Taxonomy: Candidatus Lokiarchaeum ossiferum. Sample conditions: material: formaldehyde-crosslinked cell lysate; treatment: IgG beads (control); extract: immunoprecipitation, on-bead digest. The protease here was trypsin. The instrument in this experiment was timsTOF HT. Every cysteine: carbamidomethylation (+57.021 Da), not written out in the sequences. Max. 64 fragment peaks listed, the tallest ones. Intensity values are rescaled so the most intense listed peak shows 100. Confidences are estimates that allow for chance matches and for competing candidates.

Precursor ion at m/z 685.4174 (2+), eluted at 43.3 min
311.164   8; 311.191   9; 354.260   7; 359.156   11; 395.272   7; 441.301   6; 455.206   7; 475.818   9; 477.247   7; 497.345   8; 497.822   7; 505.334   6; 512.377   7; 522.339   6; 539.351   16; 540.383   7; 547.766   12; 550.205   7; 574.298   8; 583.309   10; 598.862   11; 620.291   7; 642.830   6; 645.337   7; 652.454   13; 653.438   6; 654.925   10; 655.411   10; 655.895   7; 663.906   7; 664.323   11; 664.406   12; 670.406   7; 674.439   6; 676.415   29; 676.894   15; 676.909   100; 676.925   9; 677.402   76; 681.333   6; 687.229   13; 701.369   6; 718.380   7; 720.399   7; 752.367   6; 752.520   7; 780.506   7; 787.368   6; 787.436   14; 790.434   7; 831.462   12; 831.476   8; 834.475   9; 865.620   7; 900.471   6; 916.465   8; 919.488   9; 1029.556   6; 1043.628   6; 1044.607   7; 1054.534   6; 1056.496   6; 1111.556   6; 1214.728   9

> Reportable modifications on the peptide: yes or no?
No, there is none to report.

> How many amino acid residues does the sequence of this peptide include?
13 residues in total.

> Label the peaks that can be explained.
676.909 -> parent-NH3++, 676.415 -> parent-H2O++, 652.454 -> b6, 831.462 -> y8, 598.862 -> y12-NH3++, 718.380 -> y7, 780.506 -> b8, 497.822 -> b10++, 477.247 -> y4, 1043.628 -> y10, 522.339 -> b5-NH3, 701.369 -> y7-NH3

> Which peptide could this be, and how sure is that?
RGIIVIGALTNSR
Assignment confidence: confident
Close rivals: n/a

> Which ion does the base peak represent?
m/z 676.909 represents parent-NH3++, namely the whole peptide after loss of ammonia.

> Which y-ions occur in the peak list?
y4, y7, y8 and y10.

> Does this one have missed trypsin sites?
The enzyme failed to cut after R1, giving a count of 1.

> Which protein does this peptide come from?
DRTGG domain-containing protein (NEF87_001704, A0ABY6HSH7), residues 197 to 209.